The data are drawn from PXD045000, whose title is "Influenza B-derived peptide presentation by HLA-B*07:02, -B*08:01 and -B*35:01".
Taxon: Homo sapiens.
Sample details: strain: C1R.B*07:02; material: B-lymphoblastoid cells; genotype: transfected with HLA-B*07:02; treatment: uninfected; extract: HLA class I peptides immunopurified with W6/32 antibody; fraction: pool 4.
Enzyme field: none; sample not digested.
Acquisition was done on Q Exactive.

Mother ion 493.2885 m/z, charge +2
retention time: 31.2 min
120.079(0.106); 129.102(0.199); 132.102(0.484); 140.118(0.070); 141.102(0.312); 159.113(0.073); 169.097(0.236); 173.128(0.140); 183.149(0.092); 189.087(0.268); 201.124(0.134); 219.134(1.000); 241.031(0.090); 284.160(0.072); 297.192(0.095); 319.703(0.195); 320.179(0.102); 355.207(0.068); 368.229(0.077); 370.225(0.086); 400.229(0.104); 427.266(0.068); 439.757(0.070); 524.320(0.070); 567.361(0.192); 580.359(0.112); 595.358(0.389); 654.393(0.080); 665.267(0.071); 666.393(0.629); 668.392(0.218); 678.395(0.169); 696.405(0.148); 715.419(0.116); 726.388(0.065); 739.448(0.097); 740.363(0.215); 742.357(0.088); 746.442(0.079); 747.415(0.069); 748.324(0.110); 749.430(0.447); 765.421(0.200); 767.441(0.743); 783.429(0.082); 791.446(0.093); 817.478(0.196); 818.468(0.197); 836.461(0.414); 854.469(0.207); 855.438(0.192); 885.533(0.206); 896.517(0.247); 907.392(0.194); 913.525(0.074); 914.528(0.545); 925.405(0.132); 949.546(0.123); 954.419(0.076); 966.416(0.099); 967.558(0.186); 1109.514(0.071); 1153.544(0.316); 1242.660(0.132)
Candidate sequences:
#1 APAKNIATSL (0.99)
Chemical formula: C43H76N12O14
Precursor mass error: +2.1 ppm
Backbone bonds with an ion: 8 of 9
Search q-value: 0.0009
From protein: Amyloid beta precursor protein binding family B member 1 (APBB1, O00213)
Protein's organism: Homo sapiens
Observed mass: 984.562 Da
Residues the ladder does not order: N5-I6
What each peak is: 132.102 is y1 | 141.102 is a2 | 169.097 is b2 | 189.087 is int(TS) | 201.124 is y2-H2O | 219.134 is y2 | 297.192 is int(PAK) | 320.179 is y3 | 368.229 is b4 | 427.266 is int(AKNI) | 524.320 is int(PAKNI) | 567.361 is a6 | 595.358 is b6 | 666.393 is b7 | 739.448 is a8 | 746.442 is y7 | 749.430 is b8-H2O | 767.441 is b8 | 817.478 is y8 | 836.461 is b9-H2O | 854.469 is b9 | 896.517 is y9-H2O | 914.528 is y9